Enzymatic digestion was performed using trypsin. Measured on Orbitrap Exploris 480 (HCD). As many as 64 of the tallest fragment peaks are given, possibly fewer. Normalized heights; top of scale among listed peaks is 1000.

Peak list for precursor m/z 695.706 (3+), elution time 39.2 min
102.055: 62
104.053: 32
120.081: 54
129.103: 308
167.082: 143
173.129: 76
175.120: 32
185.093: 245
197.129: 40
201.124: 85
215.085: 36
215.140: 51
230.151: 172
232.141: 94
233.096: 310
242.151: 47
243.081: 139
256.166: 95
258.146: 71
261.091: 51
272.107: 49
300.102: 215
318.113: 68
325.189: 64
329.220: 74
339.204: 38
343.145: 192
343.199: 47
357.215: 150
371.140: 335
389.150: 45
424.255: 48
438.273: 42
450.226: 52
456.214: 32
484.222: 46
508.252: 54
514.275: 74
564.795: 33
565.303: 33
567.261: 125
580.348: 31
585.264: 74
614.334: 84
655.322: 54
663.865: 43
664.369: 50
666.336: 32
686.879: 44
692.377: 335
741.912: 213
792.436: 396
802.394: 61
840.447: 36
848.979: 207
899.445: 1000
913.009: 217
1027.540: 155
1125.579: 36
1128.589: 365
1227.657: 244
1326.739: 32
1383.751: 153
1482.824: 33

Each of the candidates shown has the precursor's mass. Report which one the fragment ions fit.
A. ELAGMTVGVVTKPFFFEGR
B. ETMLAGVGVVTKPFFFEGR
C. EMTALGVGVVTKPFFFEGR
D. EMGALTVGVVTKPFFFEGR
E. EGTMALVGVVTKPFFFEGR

D.

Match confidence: confident
Fragment annotation:
- y1+, 175.120
- y2+, 232.141
- y4+, 508.252
- y5+, 655.322
- y6+, 802.394
- y7+, 899.445
- y7++, 450.226
- y8+, 1027.540
- y8++, 514.275
- y9+, 1128.589
- y9++, 564.795
- y10+, 1227.657
- y10++, 614.334
- y11++, 663.865
- y12+, 1383.751
- y12++, 692.377
- y13+, 1482.824
- y13++, 741.912
- y14++, 792.436
- y15++, 848.979
- y17++, 913.009
- b2+, 261.091
- b3+, 318.113
- b4+, 389.150
- b2-H2O+, 243.081
- b3-H2O+, 300.102
- b4-H2O+, 371.140
- b5-H2O+, 484.222
- a1+, 102.055
- a2+, 233.096
- internal TV-CO, 173.129
- internal LT-H2O, 197.129
- internal TV, 201.124
- internal LT, 215.140
- internal TK, 230.151
- internal GAL, 242.151
- internal VGV, 256.166
- internal TVG, 258.146
- internal VTK, 329.220
- internal GALT, 343.199
- internal TVGV, 357.215
- immonium M, 104.053
- immonium F, 120.081
- y11++ isotope, 664.369